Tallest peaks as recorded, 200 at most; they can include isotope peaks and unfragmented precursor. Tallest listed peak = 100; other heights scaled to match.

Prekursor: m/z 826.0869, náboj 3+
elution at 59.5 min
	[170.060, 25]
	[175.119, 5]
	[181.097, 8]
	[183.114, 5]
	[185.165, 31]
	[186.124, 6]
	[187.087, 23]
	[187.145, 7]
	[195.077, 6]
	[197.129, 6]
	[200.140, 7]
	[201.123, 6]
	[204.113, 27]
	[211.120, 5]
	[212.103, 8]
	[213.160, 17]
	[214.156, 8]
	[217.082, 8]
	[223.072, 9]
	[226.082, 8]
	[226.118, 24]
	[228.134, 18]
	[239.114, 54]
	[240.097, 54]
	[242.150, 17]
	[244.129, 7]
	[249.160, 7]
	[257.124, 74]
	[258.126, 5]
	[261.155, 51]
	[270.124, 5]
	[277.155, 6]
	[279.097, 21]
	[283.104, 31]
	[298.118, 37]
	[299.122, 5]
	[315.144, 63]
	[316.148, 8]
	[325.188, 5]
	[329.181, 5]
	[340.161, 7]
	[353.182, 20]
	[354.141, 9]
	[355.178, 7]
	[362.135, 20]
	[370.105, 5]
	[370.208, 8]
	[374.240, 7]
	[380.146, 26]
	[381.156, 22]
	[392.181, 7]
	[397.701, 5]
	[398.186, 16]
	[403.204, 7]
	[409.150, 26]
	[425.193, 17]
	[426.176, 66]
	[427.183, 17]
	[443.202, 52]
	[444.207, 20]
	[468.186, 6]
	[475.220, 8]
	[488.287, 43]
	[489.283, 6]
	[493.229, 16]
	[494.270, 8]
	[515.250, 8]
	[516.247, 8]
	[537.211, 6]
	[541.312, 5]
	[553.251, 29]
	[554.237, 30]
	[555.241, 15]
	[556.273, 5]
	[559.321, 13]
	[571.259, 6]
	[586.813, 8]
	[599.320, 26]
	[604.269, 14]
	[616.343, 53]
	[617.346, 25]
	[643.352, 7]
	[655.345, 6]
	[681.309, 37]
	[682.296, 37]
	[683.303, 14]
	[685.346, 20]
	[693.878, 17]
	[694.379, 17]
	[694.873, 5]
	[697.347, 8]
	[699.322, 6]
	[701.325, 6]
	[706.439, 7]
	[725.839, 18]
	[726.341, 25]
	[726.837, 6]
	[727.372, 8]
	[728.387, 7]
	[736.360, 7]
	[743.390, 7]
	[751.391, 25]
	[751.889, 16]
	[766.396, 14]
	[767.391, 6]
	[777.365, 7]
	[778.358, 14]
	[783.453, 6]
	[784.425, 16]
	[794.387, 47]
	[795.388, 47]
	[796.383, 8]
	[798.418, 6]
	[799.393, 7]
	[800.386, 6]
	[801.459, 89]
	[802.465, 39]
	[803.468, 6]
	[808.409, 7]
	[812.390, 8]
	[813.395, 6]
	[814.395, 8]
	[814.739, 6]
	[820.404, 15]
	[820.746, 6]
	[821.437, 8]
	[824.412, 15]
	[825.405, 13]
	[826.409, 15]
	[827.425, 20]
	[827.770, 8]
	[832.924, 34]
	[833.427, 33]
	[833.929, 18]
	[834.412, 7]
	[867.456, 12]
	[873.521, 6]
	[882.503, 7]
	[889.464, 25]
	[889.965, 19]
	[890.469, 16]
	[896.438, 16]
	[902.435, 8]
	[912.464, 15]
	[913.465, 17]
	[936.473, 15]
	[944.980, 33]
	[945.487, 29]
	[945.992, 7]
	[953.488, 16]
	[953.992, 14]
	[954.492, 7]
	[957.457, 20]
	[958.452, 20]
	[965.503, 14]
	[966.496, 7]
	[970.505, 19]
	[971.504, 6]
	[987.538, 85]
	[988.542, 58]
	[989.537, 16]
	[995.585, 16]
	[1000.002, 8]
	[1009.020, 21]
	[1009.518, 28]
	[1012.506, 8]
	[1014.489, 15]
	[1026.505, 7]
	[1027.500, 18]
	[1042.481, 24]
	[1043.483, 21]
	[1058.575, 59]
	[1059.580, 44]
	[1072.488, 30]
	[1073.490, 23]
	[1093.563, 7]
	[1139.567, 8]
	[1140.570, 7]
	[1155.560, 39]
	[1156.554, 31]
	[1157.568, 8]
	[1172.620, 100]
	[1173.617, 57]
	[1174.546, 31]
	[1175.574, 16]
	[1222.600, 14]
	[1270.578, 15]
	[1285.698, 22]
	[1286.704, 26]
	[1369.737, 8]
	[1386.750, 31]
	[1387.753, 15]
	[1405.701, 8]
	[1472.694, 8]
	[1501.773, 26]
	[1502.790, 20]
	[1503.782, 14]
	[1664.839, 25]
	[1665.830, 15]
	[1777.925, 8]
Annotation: 200.140: internal-LN-28, 214.156: internal-QL-28, 217.082: internal-DT, 228.134: internal-LN, 239.114: b(2)-18, 240.097: b(2)-17, 242.150: internal-QL, 244.129: y(2)-17, 249.160: internal-LY-28, 257.124: b(2), 258.126: internal-AW, 261.155: y(2), 277.155: internal-LY, 279.097: internal-YD, 315.144: internal-QW, 316.148: internal-QW+i, 329.181: internal-TLN, 362.135: internal-YDT-18, 370.208: internal-QQL, 374.240: y(3), 380.146: internal-YDT, 392.181: internal-LYD, 425.193: b(3)-18, 426.176: b(3)-17, 427.183: b(3)-17+i, 443.202: b(3), 444.207: internal-DTLN, 488.287: y(4), 493.229: internal-LYDT, 494.270: y(7)^2, 541.312: internal-K[Carbamidomethyl]QNL, 553.251: b(4)-18, 554.237: b(4)-17, 555.241: b(4)-17+i, 571.259: b(4), 586.813: y(9)^2, 599.320: y(5)-17, 616.343: y(5), 617.346: y(5)+i, 643.352: y(10)^2, 681.309: b(5)-18, 682.296: b(5)-17, 683.303: b(5)-17+i, 693.878: y(11)^2, 694.379: y(11)^2+i, 699.322: b(5), 751.391: y(12)^2, 751.889: y(12)^2+i, 784.425: y(6)-17, 794.387: b(6)-18, 795.388: b(6)-18+i, 801.459: y(6), 802.465: y(6)+i, 803.468: y(6)+2i, 820.404: precursor-17^3, 820.746: precursor-17^3+i, 824.412: y(13)-17^2, 832.924: y(13)^2, 833.427: y(13)^2+i, 833.929: y(13)^2+2i, 889.464: y(14)^2, 889.965: y(14)^2+i, 890.469: y(14)^2+2i, 944.980: y(15)-17^2, 945.487: y(15)-17^2+i, 945.992: y(15)-17^2+2i, 953.488: y(15)^2, 953.992: y(15)^2+i, 954.492: y(15)^2+2i, 957.457: b(7)-18, 958.452: b(7)-18+i, 970.505: y(7)-17, 971.504: y(7)-17+i, 987.538: y(7), 988.542: y(7)+i, 989.537: y(7)+2i, 1009.020: y(16)-17^2, 1009.518: y(16)-17^2+i, 1058.575: y(8), 1059.580: y(8)+i, 1072.488: b(8)-18, 1073.490: b(8)-18+i, 1172.620: y(9), 1173.617: y(9)+i, 1285.698: y(10), 1286.704: y(10)+i, 1386.750: y(11), 1387.753: y(11)+i, 1472.694: b(12)-17, 1501.773: y(12), 1664.839: y(13), 1665.830: y(13)+i, 1777.925: y(14)
Putative peptide: QQWQQLYDTLNAWK[Carbamidomethyl]QNLNK (medium)
Observed mass: 2475.239 Da

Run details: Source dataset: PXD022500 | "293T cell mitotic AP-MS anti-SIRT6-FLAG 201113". Sample organism: Homo sapiens. The sample: strain: HEK293T; material: cells; treatment: paclitaxel (mitotic arrest); time: mitosis; medium: DMEM with 10% fetal bovine serum; extract: anti-FLAG immunoprecipitation, in-gel digest. Peptides were generated by digestion with trypsin. Instrument: Q Exactive HF, HCD.